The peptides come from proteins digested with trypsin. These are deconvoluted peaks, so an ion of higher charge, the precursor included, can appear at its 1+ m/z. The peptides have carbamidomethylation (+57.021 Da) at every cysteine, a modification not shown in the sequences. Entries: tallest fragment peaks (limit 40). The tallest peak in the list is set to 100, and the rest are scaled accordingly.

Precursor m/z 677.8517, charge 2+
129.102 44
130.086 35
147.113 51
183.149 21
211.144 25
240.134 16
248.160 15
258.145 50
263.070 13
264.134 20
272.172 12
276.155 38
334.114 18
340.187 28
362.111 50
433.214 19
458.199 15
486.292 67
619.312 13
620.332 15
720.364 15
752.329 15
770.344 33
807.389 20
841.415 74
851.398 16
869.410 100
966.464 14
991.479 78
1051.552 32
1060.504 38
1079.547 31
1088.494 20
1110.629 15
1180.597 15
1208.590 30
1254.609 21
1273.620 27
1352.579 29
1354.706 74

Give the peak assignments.
y1-18 129.102 | y1-17 130.086 | y1 147.113 | int PL-28 183.149 | int PL 211.144 | y2-18 258.145 | y2 276.155 | int PLE 340.187 | b4 458.199 | y4 486.292 | y11^2+ 620.332 | b7-18 752.329 | b7 770.344 | a8 841.415 | b8-18 851.398 | b8 869.410 | b9 966.464 | a10 1051.552 | b10 1079.547 | y10 1110.629 | a11 1180.597 | b11 1208.590

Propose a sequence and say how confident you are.
DEGRPQSVPLEK, 0.99